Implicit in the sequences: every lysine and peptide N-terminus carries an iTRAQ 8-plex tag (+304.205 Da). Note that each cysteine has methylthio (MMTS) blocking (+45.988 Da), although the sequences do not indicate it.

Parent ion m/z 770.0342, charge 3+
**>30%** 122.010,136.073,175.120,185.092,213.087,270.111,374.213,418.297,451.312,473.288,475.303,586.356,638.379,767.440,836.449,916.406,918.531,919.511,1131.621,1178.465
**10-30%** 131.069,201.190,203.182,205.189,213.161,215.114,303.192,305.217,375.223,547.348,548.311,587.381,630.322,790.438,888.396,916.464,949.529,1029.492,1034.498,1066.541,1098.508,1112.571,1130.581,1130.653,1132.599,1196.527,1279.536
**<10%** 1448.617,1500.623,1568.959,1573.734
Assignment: IGYECLCPDGFQLVAQR, secure, 99%
Mods: only the fixed ones
Elemental formula: C93[13C]7H158N25[15N]O28S4
Precursor mass error: -0.8 ppm
Cleavages seen: 10 of 16
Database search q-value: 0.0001
Protein: Low-density lipoprotein receptor (LDLR, P01130)
Location: 334-350
Species: Homo sapiens
Fragment ions:
136.07 Imm-Y
175.12 y1
374.21 y3
418.30 b1
473.29 y4
586.36 y5
638.38 b3
916.41 b5
918.53 y8
1029.49 b6
1112.57 y10-18
1130.58 y10

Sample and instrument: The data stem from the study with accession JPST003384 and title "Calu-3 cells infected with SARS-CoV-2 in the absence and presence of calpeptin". Derived from Homo sapiens. Sample details: strain: Calu-3; material: cells. The digest was prepared with trypsin. Instrument: TripleTOF 5600.